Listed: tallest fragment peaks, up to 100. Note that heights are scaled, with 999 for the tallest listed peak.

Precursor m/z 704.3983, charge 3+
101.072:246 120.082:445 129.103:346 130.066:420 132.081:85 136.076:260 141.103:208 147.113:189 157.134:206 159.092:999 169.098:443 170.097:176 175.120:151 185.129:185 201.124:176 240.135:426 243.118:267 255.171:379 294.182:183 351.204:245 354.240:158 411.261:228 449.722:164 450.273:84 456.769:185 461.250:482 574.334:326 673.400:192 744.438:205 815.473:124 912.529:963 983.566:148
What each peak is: 175.120: y1+, 461.250: y5+, 574.334: y6+, 673.400: y7+, 744.438: y8+, 815.473: y9+, 912.529: y10+, 456.769: y10++, 983.566: y11+, 185.129: b2+, 157.134: a2+, 141.103: AP-CO internal, 169.098: AP internal, 201.124: IS internal, 240.135: APA internal, 101.072: Q immonium, 159.092: W immonium
Rank 1: ALQGTISAVTWAPAAVLGTAGR
Probability: 90%
Chemical formula: C94H155N27O28
Mass error: +9.3 ppm
Share of listed intensity explained: 61%
Bond coverage: 9 of 21
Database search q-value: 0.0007
Source protein: Perilipin (PLIN1, F6ZV00)
Residues: 342-363
Taxon: Equus caballus
Precursor neutral mass: 2110.173 Da

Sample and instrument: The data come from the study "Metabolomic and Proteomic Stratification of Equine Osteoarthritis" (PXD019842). Sample organism: Equus caballus. Synovial fluid treated with hyaluronidase and filtered; native or ProteoMiner-depleted; trypsin (plus Lys-C for depleted) digestion; nanoLC Q Exactive, 60, 90 or 120 min gradients. Sample conditions: material: synovial fluid; extract: ProteoMiner depleted. The digestion used trypsin. Source instrument: Q Exactive.